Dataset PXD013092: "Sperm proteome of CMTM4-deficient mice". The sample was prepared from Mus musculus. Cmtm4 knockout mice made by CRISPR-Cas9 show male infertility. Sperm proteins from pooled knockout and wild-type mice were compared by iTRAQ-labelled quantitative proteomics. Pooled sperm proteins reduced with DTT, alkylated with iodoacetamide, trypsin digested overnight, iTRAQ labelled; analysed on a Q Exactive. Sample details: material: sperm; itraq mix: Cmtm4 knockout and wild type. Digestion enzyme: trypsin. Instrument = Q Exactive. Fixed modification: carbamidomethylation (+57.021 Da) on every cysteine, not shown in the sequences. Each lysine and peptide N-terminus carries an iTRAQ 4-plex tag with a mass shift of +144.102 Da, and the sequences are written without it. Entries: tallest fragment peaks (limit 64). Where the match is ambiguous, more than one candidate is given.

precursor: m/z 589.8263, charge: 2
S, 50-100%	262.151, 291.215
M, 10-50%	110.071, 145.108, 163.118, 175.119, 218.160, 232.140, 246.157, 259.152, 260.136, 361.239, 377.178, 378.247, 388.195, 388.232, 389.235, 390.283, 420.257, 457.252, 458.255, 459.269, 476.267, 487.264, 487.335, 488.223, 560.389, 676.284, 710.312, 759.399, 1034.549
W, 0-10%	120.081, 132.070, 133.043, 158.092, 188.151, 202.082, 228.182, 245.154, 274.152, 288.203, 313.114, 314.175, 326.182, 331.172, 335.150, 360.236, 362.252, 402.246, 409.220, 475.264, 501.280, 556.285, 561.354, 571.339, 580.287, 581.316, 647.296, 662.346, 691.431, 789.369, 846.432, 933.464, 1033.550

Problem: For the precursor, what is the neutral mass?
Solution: 1177.638 Da; that is (m/z − 1.00728) times 2.

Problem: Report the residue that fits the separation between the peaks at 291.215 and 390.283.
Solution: The gap comes to 99.068. The residue that fits is valine (V), residue mass 99.068.

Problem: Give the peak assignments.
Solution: y1 at 291.215, whole tag at 145.108, y2 at 390.283, b3 at 488.223, b1 at 260.136, y4 at 560.389, b5 at 676.284, a1 at 232.140, y5 at 691.431, b6 at 789.369, parent-NH3(2+) at 581.316

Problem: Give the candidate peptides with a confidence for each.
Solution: DNNMGLVK
Conf.: firm, 99%

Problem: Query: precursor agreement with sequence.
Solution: The theoretical value, m/z 589.8257, yields a relative error of +1.0 ppm.

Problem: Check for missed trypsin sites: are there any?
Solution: The peptide contains none.